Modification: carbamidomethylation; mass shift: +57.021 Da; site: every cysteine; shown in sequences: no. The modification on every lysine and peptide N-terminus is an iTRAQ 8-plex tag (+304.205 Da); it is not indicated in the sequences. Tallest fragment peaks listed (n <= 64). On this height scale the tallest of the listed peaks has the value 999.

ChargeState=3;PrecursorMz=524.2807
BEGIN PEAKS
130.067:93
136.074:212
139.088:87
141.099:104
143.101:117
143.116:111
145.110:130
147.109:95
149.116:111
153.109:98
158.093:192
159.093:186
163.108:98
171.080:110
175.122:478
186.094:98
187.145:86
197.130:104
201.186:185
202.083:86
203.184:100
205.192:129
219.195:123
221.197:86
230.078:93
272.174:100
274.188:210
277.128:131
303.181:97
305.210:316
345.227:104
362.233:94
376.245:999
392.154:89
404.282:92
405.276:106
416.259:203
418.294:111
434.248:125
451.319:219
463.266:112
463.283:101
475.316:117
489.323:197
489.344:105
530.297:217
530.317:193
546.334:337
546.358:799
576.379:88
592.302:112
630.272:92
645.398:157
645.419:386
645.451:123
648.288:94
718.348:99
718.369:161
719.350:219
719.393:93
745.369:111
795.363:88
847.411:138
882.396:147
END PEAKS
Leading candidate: TGLLSFEESQR - 90%
Mods: only the fixed ones
Elemental formula: C61[13C]7H111N18[15N]O23
Mass error: -6.5 ppm
Share of listed intensity explained: 12%
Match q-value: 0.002
Species: Felis catus
Peaks accounted for: 158.093 [y1-17], 175.122 [y1], 303.181 [y2], 463.283 [b2], 630.272 [y5-18], 648.288 [y5], 795.363 [y6], 882.396 [y7]

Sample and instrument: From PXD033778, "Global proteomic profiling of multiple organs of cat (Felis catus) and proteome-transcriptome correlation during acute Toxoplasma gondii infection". Organism of origin: Felis catus. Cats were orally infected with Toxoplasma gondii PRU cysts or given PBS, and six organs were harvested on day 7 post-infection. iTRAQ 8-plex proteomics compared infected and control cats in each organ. Sample conditions: time: 7 days post-infection. Digest: trypsin. Spectra from TripleTOF 5600.